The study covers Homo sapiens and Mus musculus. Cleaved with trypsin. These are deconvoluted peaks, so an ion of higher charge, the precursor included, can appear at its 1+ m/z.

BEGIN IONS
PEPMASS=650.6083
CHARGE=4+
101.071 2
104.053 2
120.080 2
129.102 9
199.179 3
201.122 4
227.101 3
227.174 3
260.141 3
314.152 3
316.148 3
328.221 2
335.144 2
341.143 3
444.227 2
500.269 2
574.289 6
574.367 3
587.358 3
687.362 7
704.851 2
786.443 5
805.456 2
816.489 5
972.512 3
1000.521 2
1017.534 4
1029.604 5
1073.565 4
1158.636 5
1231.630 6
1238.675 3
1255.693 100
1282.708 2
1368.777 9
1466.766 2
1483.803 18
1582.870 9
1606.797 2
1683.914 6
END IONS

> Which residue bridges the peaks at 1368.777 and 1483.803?
The match is aspartate (D): gap 115.026, residue mass 115.027.

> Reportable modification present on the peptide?
No, none.

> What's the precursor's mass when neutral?
Neutral mass: 2598.404 Da; formula: (m/z − 1.00728) × 4.

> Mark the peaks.
101.071 Q immonium
104.053 M immonium
199.179 internal IL-CO
201.122 internal LS
227.101 internal PE
227.174 internal IL
260.141 b2
316.148 internal TVD
328.221 internal TIL
341.143 internal PEN
500.269 b9-H2O(2+)
574.367 y5
587.358 b5
816.489 y7
1017.534 b9
1029.604 y9
1158.636 y10
1231.630 b11
1238.675 y11-NH3
1255.693 y11
1368.777 y12
1466.766 y13-NH3
1483.803 y13
1582.870 y14
1683.914 y15

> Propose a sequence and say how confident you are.
MKTILSNQTVDIPENVEITLKGR
Chance of being right: 0.99

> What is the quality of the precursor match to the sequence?
The theoretical m/z is 650.6085, which gives an error of -0.4 ppm.

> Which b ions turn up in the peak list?
b2, b5, b9 and b11.